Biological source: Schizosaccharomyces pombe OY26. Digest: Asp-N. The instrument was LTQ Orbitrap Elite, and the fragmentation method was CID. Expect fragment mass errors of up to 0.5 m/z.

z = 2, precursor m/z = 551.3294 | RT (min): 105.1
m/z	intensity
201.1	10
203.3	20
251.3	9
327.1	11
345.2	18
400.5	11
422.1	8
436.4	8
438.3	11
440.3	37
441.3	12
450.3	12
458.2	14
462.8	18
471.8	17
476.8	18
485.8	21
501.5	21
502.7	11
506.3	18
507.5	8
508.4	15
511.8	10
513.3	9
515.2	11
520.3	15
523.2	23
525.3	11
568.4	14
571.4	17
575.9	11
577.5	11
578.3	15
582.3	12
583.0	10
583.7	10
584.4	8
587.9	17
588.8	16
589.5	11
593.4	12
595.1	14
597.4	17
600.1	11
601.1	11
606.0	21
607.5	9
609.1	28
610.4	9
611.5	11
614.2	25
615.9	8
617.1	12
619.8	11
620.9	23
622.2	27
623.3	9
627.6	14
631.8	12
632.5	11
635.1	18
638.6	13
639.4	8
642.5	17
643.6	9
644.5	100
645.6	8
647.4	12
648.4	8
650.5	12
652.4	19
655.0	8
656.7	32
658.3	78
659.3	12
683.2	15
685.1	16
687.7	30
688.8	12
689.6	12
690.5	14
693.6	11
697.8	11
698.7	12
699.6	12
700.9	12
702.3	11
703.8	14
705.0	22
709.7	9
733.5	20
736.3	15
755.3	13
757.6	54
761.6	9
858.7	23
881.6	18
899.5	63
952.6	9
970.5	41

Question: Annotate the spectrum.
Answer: y2 +AL at 203.3 | y6 at 644.5 | y7 +I at 757.6 | y8 +T at 858.7 | b4 at 345.2 | b5 +I at 458.2 | b6 +L at 571.4 | b9 +KSI at 899.5 | b10 +A at 970.5 | b4-H2O at 327.1 | b5-H2O at 440.3 | b5-H2O M+1 at 441.3 | y6 M+1 at 645.6

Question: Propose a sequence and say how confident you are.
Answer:
* DGATILKSIAL (confidence 0.99)

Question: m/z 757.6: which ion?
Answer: Ion y7 is the peak at m/z 757.6: the last 7 residues (ILKSIAL), charge 1+.

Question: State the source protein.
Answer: Probable T-complex protein 1 subunit beta (cct2, Q10147), residues 62 to 72.